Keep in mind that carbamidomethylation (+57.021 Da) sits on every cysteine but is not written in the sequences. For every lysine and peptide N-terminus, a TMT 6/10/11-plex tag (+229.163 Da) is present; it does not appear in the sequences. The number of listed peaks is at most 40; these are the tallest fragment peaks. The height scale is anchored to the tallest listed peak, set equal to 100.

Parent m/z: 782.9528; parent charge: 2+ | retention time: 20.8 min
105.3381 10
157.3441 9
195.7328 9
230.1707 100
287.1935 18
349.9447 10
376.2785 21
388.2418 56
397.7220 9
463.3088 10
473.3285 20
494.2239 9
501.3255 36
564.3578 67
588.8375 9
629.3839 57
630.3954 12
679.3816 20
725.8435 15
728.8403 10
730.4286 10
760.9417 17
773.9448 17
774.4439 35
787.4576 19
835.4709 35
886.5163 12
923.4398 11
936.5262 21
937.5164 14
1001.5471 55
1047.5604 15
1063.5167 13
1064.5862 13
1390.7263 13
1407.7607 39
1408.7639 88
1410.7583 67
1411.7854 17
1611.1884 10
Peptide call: GTIQTGVDTSK
How sure: confident
Monoisotopic mass: 1563.8874 Da; Intensity explained: 62%; Bond coverage: 10 of 10; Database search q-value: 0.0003; Observed mass: 1563.891 Da
Labelled peaks: 230.1707: intact tag; 287.1935: b(1); 376.2785: y(1); 388.2418: b(2); 463.3088: y(2); 473.3285: a(3); 501.3255: b(3); 564.3578: y(3); 629.3839: b(4); 679.3816: y(4); 730.4286: b(5); 773.9448: parent-H2O^2; 774.4439: parent-NH3^2; 787.4576: b(6); 835.4709: y(6); 886.5163: b(7); 936.5262: y(7); 1001.5471: b(8); 1047.5604: y(8)-NH3; 1064.5862: y(8)

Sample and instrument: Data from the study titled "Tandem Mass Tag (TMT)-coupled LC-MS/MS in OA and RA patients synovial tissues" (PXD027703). Origin (species): Homo sapiens. The sample: run type: fraction series; material: synovial tissue; mixed groups: rheumatoid arthritis pools and osteoarthritis pools; extract: high pH reversed-phase peptide fraction. Peptides were produced with trypsin as the protease. Instrument: Q Exactive; fragmentation: HCD.